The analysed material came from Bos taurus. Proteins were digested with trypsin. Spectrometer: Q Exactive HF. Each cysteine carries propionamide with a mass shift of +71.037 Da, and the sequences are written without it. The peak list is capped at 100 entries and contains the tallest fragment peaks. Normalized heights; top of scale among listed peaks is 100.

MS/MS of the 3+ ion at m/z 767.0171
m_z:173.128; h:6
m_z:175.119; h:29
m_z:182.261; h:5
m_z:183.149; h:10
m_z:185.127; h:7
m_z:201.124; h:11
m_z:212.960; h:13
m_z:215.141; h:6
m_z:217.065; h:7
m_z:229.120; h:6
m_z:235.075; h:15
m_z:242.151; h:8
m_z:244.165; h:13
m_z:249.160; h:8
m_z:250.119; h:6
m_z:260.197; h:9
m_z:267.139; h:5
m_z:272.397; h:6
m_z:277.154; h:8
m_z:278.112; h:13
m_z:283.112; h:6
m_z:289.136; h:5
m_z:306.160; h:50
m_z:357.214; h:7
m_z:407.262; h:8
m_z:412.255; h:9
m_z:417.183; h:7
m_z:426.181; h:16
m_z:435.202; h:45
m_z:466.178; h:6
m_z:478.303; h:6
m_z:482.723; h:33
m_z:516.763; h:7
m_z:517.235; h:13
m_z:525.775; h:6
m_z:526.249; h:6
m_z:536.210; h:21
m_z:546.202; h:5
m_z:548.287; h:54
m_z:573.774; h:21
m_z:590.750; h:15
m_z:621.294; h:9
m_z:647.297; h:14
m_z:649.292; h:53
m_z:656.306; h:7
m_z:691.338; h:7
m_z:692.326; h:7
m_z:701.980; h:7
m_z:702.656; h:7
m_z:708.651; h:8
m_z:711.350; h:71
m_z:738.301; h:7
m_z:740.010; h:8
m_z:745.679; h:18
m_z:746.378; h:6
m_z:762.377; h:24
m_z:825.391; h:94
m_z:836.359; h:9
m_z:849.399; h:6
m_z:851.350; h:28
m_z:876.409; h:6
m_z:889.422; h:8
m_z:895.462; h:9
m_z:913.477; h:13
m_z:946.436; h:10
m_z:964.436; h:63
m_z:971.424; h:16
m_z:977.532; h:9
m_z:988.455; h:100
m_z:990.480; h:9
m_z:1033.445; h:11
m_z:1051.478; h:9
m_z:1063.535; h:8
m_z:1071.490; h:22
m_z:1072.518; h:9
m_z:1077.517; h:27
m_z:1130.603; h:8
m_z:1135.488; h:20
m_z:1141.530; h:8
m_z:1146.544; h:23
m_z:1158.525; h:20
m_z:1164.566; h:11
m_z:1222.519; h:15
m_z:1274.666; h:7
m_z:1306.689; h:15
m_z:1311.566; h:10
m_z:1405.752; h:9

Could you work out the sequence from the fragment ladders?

Converting the precursor at m/z 767.0171 (3+) to neutral mass gives 2298.029 Da.

y ions, from the C-terminus, starting at water plus a proton (19.018):
y1 175.119: +156.101 = R
y2 306.160: +131.041 = M
y3 435.202: +129.042 = E
y4 548.287: +113.085 = L/I
y5 711.350: +163.063 = Y
y6 825.391: +114.041 = N
y7 988.455: +163.064 = Y
y8 1135.488: +147.033 = M(+15.99)
y9 1222.519: +87.031 = S
From the end of the y ladder to the whole peptide (MH+): 1076.52 = residues not identified by this step

b series | from N-terminus | start H+ (1.007):
b? 649.292: +648.285 = residues not identified by this step
b? 762.377: +113.085 = L/I
b? 849.399: +87.022 = S
b? 964.436: +115.037 = D
b? 1077.517: +113.081 = L/I
b? 1164.566: +87.049 = S

These steps get as far as [gap 648.285]LSDLSM(+15.99)YNYLEMR, leaving the gaps open. Leu and Ile weigh the same, so both are written L.

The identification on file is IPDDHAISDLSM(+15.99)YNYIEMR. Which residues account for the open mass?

IPDDHA weighs 648.287, for the gap of 648.285.
Calculated mass 2298.030 Da; observed 2298.029 Da.

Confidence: firm
Peak assignments: {"y7": 988.455, "y6": 825.391, "y5": 711.350, "b9": 964.436, "y4": 548.287, "b6": 649.292, "y2": 306.160, "y3": 435.202, "b9++": 482.723, "y1": 175.119, "b10": 1077.517, "b7": 762.377, "b11-H2O": 1146.544, "y8-CH4SO": 1071.490, "b11-H2O++": 573.774, "int(PDDHA)": 536.210, "y9-CH4SO": 1158.525, "y8": 1135.488, "p-CH4SO+++": 745.679, "y7-NH3": 971.424, "int(SM(+15.99))": 235.075, "y9": 1222.519, "b12-H2O++": 647.297, "int(YN)": 278.112, "int(IS)": 201.124, "b11": 1164.566, "a2": 183.149, "b9-H2O": 946.436, "a6": 621.294, "int(YI)": 277.154, "int(YI-CO)": 249.160, "b12++": 656.306, "int(SM(+15.99)-H2O)": 217.065, "int(AI)": 185.127, "b8": 849.399, "int(IS-CO)": 173.128, "int(YN-CO)": 250.119, "y2-NH3": 289.136}
Likely co-fragmented peptide: KVESLQEEIAFLK/2 at m/z 767.43, with y2 260.197, b3 357.214, y3 407.262, y4 478.303, y8 977.532, b11 1274.666, y11 1306.689, y12 1405.752